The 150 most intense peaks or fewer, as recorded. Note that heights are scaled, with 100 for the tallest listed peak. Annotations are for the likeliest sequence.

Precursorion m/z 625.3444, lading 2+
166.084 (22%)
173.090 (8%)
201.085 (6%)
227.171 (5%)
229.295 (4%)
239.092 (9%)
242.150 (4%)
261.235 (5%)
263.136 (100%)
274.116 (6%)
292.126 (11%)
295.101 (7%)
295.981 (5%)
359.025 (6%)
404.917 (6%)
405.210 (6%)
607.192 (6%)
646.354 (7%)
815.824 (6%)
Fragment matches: 166.084 y1, 263.136 y2, 292.126 b2, 405.210 b3, 646.354 b5, 274.116 b2-18, 242.150 internal-QL
Candidate sequences:
1. YQLLQLVEPF | 99%
Modified residues: none
Calculated monoisotopic mass: 1248.6754 Da
Precursor mass error: -0.9 ppm
Intensity explained: 68%
Protein: Matrin-3 (MATR3, P43243)
Organism: Homo sapiens
Termini: one end was not made by the enzyme
Order taken from the database: Y1-Q2, L4-Q5, L6-E8

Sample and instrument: Organism: Homo sapiens. The digesting enzyme was trypsin. The instrument in this experiment was Q Exactive. Multiply charged fragments may be listed at their singly charged m/z, since the data were charge-deconvoluted.